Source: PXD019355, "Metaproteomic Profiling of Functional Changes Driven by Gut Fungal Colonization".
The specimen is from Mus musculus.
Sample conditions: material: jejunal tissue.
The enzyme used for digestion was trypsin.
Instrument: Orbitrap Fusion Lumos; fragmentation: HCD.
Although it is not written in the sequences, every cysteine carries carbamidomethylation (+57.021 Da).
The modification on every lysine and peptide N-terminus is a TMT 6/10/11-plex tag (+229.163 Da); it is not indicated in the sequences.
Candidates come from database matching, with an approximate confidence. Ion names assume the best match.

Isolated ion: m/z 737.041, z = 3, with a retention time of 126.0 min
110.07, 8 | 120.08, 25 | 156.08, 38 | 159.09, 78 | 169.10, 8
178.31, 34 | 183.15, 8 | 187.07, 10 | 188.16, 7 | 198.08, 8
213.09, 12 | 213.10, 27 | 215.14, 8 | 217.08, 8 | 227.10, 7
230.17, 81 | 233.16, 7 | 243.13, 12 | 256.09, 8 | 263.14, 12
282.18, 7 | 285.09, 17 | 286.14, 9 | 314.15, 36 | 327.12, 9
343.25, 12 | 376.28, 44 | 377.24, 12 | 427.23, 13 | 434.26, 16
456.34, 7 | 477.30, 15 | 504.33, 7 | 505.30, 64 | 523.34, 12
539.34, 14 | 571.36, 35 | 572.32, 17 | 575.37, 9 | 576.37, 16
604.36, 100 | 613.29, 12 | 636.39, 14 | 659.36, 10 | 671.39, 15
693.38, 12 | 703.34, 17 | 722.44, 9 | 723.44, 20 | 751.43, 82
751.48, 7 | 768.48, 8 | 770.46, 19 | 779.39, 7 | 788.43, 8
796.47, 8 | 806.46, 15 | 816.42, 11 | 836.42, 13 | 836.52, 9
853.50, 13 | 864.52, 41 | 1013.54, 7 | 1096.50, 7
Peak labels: b4 604.36, b5 751.43, cleaved tag 230.17, W immonium 159.09, b3 505.30, b6 864.52, y1 156.08, y3 314.15, y2 213.10, F immonium 120.08, a5 723.44, a4 576.37, b2 434.26, a3 477.30, y4 427.23, EI internal 243.13, b1 377.24, y6 613.29, GE internal 187.07, VGE internal 286.14, a6 836.52, DT internal 217.08, IT internal 215.14, H immonium 110.07
Match: FGAVFLWDTGSSVGEITGH, probability 99%
Intensity explained: 60% | Source protein: WD repeat-containing protein 1 (Wdr1, O88342) | Taxon: Mus musculus | Observed mass: 2208.101 Da | Residues the ladder does not order: W7-V13, G14-E15